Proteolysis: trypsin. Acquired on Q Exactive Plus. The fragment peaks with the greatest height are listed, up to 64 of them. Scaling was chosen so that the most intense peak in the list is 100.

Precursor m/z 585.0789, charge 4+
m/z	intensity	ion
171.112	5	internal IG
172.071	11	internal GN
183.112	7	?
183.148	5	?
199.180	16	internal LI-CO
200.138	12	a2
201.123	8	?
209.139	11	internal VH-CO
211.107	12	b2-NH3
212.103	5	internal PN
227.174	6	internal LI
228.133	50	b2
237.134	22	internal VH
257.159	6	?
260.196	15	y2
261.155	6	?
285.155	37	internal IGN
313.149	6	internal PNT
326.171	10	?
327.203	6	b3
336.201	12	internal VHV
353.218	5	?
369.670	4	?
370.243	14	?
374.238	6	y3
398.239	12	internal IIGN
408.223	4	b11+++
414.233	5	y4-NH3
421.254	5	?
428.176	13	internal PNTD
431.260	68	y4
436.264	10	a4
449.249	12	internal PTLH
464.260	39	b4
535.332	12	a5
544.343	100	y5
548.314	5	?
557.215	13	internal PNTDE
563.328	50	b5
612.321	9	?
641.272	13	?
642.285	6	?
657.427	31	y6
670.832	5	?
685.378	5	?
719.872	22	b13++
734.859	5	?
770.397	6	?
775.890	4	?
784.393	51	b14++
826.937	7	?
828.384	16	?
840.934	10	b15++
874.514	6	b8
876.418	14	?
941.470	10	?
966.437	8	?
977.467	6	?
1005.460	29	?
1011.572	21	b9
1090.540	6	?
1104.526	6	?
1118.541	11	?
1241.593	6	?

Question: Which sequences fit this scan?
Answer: VQVHVPTLHPNTDELIIGNIK, probability 99%

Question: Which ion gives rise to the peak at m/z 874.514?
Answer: m/z 874.514 represents b8, namely the first 8 residues (VQVHVPTL), charge 1+.